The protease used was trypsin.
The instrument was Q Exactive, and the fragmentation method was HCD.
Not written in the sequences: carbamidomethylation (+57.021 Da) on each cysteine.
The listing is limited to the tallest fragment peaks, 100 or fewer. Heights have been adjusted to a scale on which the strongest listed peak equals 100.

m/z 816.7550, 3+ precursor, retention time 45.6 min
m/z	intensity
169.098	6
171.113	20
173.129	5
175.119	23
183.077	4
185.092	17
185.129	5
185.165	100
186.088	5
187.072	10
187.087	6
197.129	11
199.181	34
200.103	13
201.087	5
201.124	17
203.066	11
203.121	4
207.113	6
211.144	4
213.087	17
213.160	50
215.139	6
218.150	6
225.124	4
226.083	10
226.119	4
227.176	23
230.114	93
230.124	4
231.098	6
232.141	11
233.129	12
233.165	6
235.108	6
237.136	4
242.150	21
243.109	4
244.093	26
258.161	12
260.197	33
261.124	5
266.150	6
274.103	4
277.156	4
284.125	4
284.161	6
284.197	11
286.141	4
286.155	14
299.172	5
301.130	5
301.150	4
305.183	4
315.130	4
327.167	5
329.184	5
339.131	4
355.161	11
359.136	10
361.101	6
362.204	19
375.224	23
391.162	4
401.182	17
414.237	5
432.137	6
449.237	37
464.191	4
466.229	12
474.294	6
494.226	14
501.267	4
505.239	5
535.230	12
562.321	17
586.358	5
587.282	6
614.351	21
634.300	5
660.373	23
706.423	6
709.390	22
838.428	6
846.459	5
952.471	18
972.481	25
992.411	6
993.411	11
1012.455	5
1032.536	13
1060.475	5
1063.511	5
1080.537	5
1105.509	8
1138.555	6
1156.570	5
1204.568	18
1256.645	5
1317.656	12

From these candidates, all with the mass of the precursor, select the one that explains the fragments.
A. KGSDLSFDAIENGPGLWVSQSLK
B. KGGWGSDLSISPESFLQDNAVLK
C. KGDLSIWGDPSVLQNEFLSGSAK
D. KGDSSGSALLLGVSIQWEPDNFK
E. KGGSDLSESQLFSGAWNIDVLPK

C, that is, KGDLSIWGDPSVLQNEFLSGSAK. b and y ions matched in the spectrum: 3 for A, 1 for B, 16 for C, 1 for D and 0 for E.

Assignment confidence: 99%
Interpreted peaks: {"y2 +AK": 218.150, "y3 +S": 305.183, "y4 +G": 362.204, "y5 +S": 449.237, "y5²⁺": 225.124, "y6 +L": 562.321, "y7 +F": 709.390, "y8 +E": 838.428, "y9 +N": 952.471, "y10 +Q": 1080.537, "b3 +KGD": 301.150, "b4 +L": 414.237, "b5 +S": 501.267, "b6 +I": 614.351, "b9 +WGD": 972.481, "b11 +PS": 1156.570, "y2-NH3": 201.124, "y10-NH3": 1063.511, "b2-NH3": 169.098, "b3-NH3": 284.125, "b11-H2O": 1138.555, "a6": 586.358}
Apparently also in the isolation window: IVAYYHVGADDLVADSVWVDIK/3 at m/z 816.75, with b2 213.160, y2 260.197, b3 284.197, y3 375.224, y4 474.294, y5 660.373, y9 1032.536, b11 1204.568, b12 1317.656